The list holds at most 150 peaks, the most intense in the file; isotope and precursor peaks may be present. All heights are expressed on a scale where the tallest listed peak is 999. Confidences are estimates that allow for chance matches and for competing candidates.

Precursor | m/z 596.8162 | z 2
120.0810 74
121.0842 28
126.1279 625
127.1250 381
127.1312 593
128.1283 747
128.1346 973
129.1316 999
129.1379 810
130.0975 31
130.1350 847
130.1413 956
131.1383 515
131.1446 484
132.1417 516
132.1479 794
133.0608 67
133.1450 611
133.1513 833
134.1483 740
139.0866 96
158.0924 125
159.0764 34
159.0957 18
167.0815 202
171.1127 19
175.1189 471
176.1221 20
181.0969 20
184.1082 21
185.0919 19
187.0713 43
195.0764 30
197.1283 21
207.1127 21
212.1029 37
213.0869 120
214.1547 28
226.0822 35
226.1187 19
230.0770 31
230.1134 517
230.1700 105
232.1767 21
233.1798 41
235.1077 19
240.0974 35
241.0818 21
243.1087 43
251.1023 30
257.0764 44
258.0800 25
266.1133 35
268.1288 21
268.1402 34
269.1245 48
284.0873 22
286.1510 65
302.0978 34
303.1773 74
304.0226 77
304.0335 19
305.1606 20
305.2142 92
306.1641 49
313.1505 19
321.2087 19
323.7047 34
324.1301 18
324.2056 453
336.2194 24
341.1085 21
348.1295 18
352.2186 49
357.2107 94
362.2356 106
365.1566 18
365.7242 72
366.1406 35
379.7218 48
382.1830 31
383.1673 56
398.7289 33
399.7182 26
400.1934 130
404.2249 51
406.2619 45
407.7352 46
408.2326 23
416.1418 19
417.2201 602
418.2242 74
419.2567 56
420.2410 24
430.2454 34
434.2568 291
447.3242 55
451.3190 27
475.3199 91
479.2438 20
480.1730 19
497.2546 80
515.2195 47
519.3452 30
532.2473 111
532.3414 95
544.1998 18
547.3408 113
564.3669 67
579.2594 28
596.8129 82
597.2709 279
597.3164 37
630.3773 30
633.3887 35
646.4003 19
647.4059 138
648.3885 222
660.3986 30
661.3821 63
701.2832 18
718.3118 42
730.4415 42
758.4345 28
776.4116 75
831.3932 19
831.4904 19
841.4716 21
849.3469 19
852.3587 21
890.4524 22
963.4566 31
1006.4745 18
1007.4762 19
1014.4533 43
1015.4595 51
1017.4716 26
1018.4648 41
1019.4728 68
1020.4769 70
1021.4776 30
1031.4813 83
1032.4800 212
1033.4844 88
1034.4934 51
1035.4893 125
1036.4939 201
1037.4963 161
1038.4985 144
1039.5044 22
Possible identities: {"[TMTpro]-GLGEDNQR": "firm, 99%"}
PTMs: a TMTpro tag on the N-terminus
Formula: C42[13C]7H82N14[15N]2O18
Calculated mass: 1191.6169 Da
Error: +0.8 ppm
Share of listed intensity explained: 68%
Backbone bonds with an ion: 7 of 7
Species: Rattus norvegicus
Measured neutral mass: 1191.618 Da
Order not shown by the fragments: none
Fragment matches:
ion	m/z
y1	175.1189
y2	303.1773
y3	417.2201
y4	532.2473
y6	718.3118
y7	831.3932
b1	362.2356
b2	475.3199
b3	532.3414
b4	661.3821
b5	776.4116
b6	890.4524
y1-NH3	158.0924
y2-NH3	286.1510
y3-NH3	400.1934
y4-NH3	515.2195
y6-NH3	701.2832
a2	447.3242
a4	633.3887
precursor^2	596.8129
internal-GED-H2O	284.0873
internal-GED	302.0978
internal-GEDN	416.1418
whole tag	305.2142
reporter ion	126.1279
reporter ion	127.1250
reporter ion	127.1312
reporter ion	128.1283
reporter ion	128.1346
reporter ion	129.1316
reporter ion	129.1379
reporter ion	130.1350
reporter ion	130.1413
reporter ion	131.1383
reporter ion	131.1446
reporter ion	132.1417
reporter ion	132.1479
reporter ion	133.1450
reporter ion	133.1513
reporter ion	134.1483
y1-NH3 13C	159.0957
y1 13C	176.1221
y3 13C	418.2242
precursor^2 13C	597.3164

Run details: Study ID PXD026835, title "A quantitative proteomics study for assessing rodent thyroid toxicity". Sample origin: Rattus norvegicus. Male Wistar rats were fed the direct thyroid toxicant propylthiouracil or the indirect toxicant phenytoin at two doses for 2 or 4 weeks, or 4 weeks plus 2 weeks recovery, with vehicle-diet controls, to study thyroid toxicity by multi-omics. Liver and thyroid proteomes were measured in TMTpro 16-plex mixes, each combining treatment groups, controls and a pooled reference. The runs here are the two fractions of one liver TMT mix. Sample details: strain: Wistar (RjHan:WI), male; material: liver; fraction: 2. The proteins underwent trypsin digestion. Mass spectrometer: Q Exactive HF. Fragmentation method: HCD.